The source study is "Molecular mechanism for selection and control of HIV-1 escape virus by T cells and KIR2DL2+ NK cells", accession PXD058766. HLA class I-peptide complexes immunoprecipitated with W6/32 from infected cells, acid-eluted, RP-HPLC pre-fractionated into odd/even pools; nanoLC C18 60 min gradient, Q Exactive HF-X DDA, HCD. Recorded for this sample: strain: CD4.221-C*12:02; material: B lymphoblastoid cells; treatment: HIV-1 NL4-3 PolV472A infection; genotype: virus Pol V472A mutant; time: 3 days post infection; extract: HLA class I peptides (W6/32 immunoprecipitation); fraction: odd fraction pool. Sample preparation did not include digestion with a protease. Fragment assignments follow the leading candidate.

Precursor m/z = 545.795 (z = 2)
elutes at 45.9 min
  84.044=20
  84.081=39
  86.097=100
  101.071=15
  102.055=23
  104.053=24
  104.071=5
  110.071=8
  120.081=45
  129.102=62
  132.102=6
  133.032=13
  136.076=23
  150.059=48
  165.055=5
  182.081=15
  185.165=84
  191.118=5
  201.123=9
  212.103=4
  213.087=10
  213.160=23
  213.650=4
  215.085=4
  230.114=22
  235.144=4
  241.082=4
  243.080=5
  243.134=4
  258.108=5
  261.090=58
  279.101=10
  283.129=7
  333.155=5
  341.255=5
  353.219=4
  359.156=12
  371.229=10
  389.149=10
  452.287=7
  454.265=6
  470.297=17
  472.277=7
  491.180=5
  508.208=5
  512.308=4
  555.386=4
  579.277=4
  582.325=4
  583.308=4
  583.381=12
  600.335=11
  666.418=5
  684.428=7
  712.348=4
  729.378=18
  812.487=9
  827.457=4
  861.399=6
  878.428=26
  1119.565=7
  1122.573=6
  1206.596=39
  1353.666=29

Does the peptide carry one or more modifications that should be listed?
No, none to report.

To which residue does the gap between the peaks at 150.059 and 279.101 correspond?
The gap is 129.042, which matches glutamate (E), residue mass 129.043.

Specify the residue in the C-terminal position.
Residue: methionine (M).

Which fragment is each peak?
imm E-H2O: 84.044
imm K-NH3: 84.081
imm L/I: 86.097
imm Q: 101.071
imm E: 102.055
imm M: 104.053
y1: 150.059
a2: 185.165
int TQ-H2O: 212.103
b2: 213.160
int TQ: 230.114
int EI: 243.134
int QE: 258.108
y2-H2O: 261.090
y2: 279.101
b3: 341.255
int IKE-H2O: 353.219
int TQE: 359.156
int IKE: 371.229
y3-H2O: 389.149
b4-H2O: 452.287
b4: 470.297
int KEIT: 472.277
y4-NH3: 491.180
y4: 508.208
a5: 555.386
b5: 583.381
b6-H2O: 666.418
b6: 684.428
b7: 812.487
y7-NH3: 861.399
y7: 878.428

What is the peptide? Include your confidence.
{"VIKEITQEM": "99%"}

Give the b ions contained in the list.
b2, b3, b4, b5, b6 and b7.